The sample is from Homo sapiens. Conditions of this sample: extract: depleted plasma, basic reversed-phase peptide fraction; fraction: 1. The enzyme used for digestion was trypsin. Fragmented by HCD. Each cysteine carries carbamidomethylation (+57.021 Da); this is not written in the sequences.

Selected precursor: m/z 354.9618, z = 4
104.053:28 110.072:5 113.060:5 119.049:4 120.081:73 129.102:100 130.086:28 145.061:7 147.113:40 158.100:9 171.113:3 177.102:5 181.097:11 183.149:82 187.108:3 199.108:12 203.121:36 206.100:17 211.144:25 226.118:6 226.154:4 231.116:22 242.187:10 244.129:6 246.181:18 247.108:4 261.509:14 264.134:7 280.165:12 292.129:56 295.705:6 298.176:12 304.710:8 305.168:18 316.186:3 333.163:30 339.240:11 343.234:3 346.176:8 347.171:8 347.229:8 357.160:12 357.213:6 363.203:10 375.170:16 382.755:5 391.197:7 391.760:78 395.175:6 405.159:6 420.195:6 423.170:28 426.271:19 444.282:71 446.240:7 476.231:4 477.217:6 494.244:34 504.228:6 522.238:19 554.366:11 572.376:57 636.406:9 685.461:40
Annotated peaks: 147.113 is y1 +K, 246.181 is y2 +V, 347.229 is y3 +T, 444.282 is y4 +P, 572.376 is y5 +K, 685.461 is y6 +L, 343.234 is y6++, 391.760 is y7++ +P, 261.509 is y7+++, 231.116 is b2 +MV, 375.170 is b4 +SG, 522.238 is b5 +F, 129.102 is y1-H2O, 130.086 is y1-NH3, 426.271 is y4-H2O, 554.366 is y5-H2O, 382.755 is y7-H2O++, 357.160 is b4-H2O, 504.228 is b5-H2O, 203.121 is a2, 494.244 is a5, 145.061 is int(SG), 171.113 is int(PT-CO), 181.097 is int(PT-H2O), 183.149 is int(IP-CO), 187.108 is int(VS), 199.108 is int(PT), 211.144 is int(IP), 226.118 is int(VSG-H2O), 226.154 is int(KP), 242.187 is int(LK), 244.129 is int(VSG), 280.165 is int(PTV-H2O), 292.129 is int(SGF), 298.176 is int(PTV), 339.240 is int(PLK), 391.197 is int(VSGF), 636.406 is int(PLKPTV), 104.053 is Imm-M, 120.081 is Imm-F
Possible identities:
1. MVSGFIPLKPTVK, 99%
Chemical formula: C67H113N15O16S
Calculated mass: 1415.8210 Da
Precursor mass error: -2.1 ppm
Matched intensity: 82%
Residues whose order the peaks leave open: M1-V2, S3-G4